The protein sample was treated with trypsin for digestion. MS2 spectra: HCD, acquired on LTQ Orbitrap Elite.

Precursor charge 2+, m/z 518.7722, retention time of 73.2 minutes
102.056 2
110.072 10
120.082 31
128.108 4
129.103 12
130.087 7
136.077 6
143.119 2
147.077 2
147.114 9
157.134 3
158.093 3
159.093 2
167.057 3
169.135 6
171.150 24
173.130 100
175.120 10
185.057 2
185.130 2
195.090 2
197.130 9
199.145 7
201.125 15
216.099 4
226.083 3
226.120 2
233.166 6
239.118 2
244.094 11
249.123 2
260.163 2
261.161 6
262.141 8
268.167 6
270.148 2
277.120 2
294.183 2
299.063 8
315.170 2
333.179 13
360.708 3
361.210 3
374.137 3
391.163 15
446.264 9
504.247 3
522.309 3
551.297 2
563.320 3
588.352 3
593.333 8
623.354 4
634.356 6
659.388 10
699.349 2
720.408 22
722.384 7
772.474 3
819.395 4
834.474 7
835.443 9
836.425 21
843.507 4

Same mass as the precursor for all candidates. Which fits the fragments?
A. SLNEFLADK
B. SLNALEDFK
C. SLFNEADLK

Final answer: A, SLNEFLADK. Matching b and y ions: 9 for A, 6 for B and 4 for C.

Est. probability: 99%
Peak annotations: y1 at 147.11; y2 at 262.14; y3 at 333.18; y4 at 446.26; y5 at 593.33; y6 at 722.38; y7 at 836.43; b2 at 201.13; b3 at 315.17; y1-H2O at 129.10; y1-NH3 at 130.09; y7-NH3 at 819.40; a2 at 173.13; internal-LA-CO at 157.13; internal-LA at 185.13; internal-NE-CO at 216.10; internal-NE-H2O at 226.08; internal-FL-CO at 233.17; internal-NE at 244.09; internal-EF-CO at 249.12; internal-FL at 261.16; internal-EF at 277.12; internal-NEF at 391.16; internal-LNEF at 504.25; immonium E at 102.06; immonium F at 120.08